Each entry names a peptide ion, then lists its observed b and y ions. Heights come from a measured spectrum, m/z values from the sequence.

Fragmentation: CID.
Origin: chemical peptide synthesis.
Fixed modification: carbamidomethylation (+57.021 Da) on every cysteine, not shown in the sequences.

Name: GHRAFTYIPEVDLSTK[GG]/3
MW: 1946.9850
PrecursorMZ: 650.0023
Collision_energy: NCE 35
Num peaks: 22
261.156 50 y1
362.203 60 y2
417.206 160 b7 2+
449.235 50 y3
473.748 999 b8 2+
501.759 549 y8 2+
522.275 30 b9 2+
558.301 40 y9 2+
562.320 30 y4
586.796 50 b10 2+
636.330 40 b11 2+
670.342 10 b6
677.346 30 y5
693.844 40 b12 2+
750.386 70 b13 2+
776.415 30 y6
793.902 100 b14 2+
833.405 90 b7
844.426 40 b15 2+
905.457 20 y7
946.489 400 b8
1002.510 579 y8

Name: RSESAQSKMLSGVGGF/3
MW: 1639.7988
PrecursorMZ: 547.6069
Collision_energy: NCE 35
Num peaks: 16
166.086 102 y1
223.108 41 y2
280.129 235 y3
379.198 31 y4
436.219 71 y5
491.755 51 y10 2+
503.243 31 b9 2+
523.251 92 y6
531.252 20 b5
559.785 112 b10 2+
603.301 133 b11 2+
631.812 122 b12 2+
636.335 41 y7
681.346 999 b13 2+
709.856 336 b14 2+
738.367 673 b15 2+

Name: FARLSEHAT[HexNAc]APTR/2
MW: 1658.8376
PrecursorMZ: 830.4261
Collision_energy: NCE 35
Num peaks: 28
276.167 10 y2
352.690 10 b6 2+
373.219 120 y3
375.214 140 b3
410.214 10 y6 2+
421.219 30 b7 2+
444.257 110 y4
456.738 10 b8 2+
488.298 30 b4
543.265 30 y8 2+
575.330 40 b5
586.781 20 y9 2+
644.320 20 b10 2+
704.373 719 b6
721.373 450 y11 2+
743.370 30 b12 2+
748.384 120 y5
756.892 80 y12 2+
819.421 80 y6
841.432 100 b7
912.469 120 b8
956.480 999 y7
1085.522 240 y8
1172.554 120 y9
1285.638 270 y10
1287.633 90 b10
1441.739 50 y11
1485.733 70 b12

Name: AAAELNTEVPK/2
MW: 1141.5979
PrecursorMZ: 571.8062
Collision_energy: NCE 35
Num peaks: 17
214.119 50 b3
244.166 779 y2
343.161 410 b4
344.187 50 y6 2+
400.729 80 y7 2+
456.245 230 b5
465.251 30 y8 2+
472.277 160 y4
500.769 519 y9 2+
536.288 90 y10 2+
671.336 200 b7
687.367 440 y6
800.378 599 b8
899.447 999 b9
929.494 190 y8
996.500 90 b10
1000.531 130 y9

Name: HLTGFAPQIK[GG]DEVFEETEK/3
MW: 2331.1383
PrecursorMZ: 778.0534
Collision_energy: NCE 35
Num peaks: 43
251.150 160 b2
276.155 20 y2
314.166 20 b6 2+
352.198 20 b3
362.692 20 b7 2+
377.203 90 y3
391.682 10 y6 2+
409.219 20 b4
426.722 40 b8 2+
441.216 10 y7 2+
483.264 40 b9 2+
506.246 100 y4
556.288 110 b5
604.333 130 b10 2+
627.325 609 b6
635.288 170 y5
661.846 80 b11 2+
684.320 340 y10 2+
724.378 50 b7
726.367 100 b12 2+
740.862 380 y11 2+
782.357 70 y6
804.891 30 y12 2+
849.436 70 b14 2+
852.436 250 b8
853.418 500 y13 2+
881.425 190 y7
888.936 160 y14 2+
913.957 50 b15 2+
962.470 50 y15 2+
965.520 270 b9
978.479 50 b16 2+
990.981 70 y16 2+
1010.468 190 y8
1029.002 50 b17 2+
1041.505 999 y17 2+
1093.524 70 b18 2+
1098.047 120 y18 2+
1125.495 340 y9
1207.658 20 b10
1367.633 120 y10
1480.717 40 y11
1705.828 10 y13

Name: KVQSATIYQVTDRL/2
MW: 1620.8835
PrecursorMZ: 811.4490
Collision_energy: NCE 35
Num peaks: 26
288.203 150 y2
356.229 60 b3
403.230 50 y3
443.261 30 b4
504.278 220 y4
514.298 120 b5
603.346 210 y5
610.338 10 b11 2+
615.346 70 b6
697.867 40 y12 2+
728.430 250 b7
731.405 290 y6
745.902 270 b13 2+
747.402 150 y13 2+
891.493 140 b8
894.468 999 y7
1007.552 340 y8
1019.552 80 b9
1108.600 739 y9
1118.620 150 b10
1179.637 270 y10
1219.668 40 b11
1266.669 480 y11
1334.695 170 b12
1394.727 370 y12
1493.796 170 y13